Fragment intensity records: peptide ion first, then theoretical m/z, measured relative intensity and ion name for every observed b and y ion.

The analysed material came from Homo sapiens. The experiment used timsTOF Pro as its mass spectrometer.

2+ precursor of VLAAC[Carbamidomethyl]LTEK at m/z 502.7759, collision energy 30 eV
{377.203, 30%} = y3
{490.287, 37%} = y4
{650.318, 24%} = y5
{721.355, 34%} = y6
{792.392, 100%} = y7
{905.476, 21%} = y8

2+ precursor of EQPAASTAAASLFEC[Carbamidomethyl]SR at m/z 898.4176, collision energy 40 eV
{497.235, 70%} = b5
{685.315, 47%} = b7
{811.377, 100%} = y6
{827.389, 71%} = b9
{898.409, 86%} = y7
{898.427, 69%} = b10

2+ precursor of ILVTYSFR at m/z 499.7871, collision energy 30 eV
{227.175, 100%} = b2
{322.187, 51%} = y2
{409.219, 80%} = y3
{772.399, 56%} = y6
{885.483, 9%} = y7

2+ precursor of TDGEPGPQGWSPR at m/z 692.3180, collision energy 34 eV
{217.082, 14%} = b2
{274.103, 47%} = b3
{359.204, 62%} = y3
{403.146, 47%} = b4
{545.283, 34%} = y4
{557.220, 49%} = b6
{602.305, 33%} = y5
{730.363, 26%} = y6
{782.332, 33%} = b8
{827.416, 25%} = y7
{839.353, 25%} = b9
{884.437, 81%} = y8
{981.490, 100%} = y9
{1110.533, 31%} = y10
{1167.554, 42%} = y11

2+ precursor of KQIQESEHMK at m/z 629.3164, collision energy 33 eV
{278.153, 91%} = y2
{415.212, 69%} = y3
{627.346, 87%} = b5
{631.287, 72%} = y5
{760.329, 100%} = y6
{843.421, 45%} = b7
{888.388, 42%} = y7
{980.480, 40%} = b8
{1001.472, 42%} = y8
{1129.531, 48%} = y9

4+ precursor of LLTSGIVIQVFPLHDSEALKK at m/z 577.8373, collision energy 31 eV
{275.208, 100%} = y2
{459.329, 34%} = y4
{472.277, 31%} = b5
{569.317, 42%} = y10++
{585.361, 30%} = b6
{588.372, 28%} = y5
{642.851, 53%} = y11++
{684.429, 19%} = b7
{692.385, 23%} = y12++
{790.430, 46%} = y7
{925.572, 27%} = b9
{1041.583, 25%} = y19++
{1137.626, 7%} = y10
{1383.763, 22%} = y12

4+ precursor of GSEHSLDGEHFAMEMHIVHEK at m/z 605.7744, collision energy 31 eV
{276.155, 43%} = y2
{381.716, 29%} = y6++
{411.162, 33%} = b4
{413.214, 33%} = y3
{447.237, 28%} = y7++
{498.194, 33%} = b5
{511.758, 64%} = y8++
{512.283, 100%} = y4
{525.218, 29%} = b10++
{577.278, 53%} = y9++
{598.752, 86%} = b11++
{611.278, 31%} = b6
{612.797, 47%} = y10++
{625.367, 31%} = y5
{634.271, 31%} = b12++
{686.331, 26%} = y11++
{699.791, 42%} = b13++
{726.305, 29%} = b7
{754.860, 37%} = y12++
{762.426, 13%} = y6
{764.312, 71%} = b14++
{783.327, 31%} = b8
{829.832, 35%} = b15++
{893.466, 25%} = y7
{905.406, 37%} = y15++
{912.369, 67%} = b9
{1004.438, 28%} = b18++
{1022.509, 25%} = y8
{1049.428, 31%} = b10
{1224.586, 33%} = y10

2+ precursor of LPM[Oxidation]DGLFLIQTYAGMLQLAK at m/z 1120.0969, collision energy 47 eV
{331.234, 87%} = y3
{473.206, 64%} = b4
{530.228, 30%} = b5
{572.377, 64%} = y5
{643.312, 57%} = b6
{703.417, 75%} = y6
{760.439, 46%} = y7
{790.380, 46%} = b7
{831.476, 98%} = y8
{903.464, 90%} = b8
{994.539, 83%} = y9
{1016.549, 75%} = b9
{1095.587, 57%} = y10
{1144.607, 64%} = b10
{1223.645, 58%} = y11
{1336.729, 100%} = y12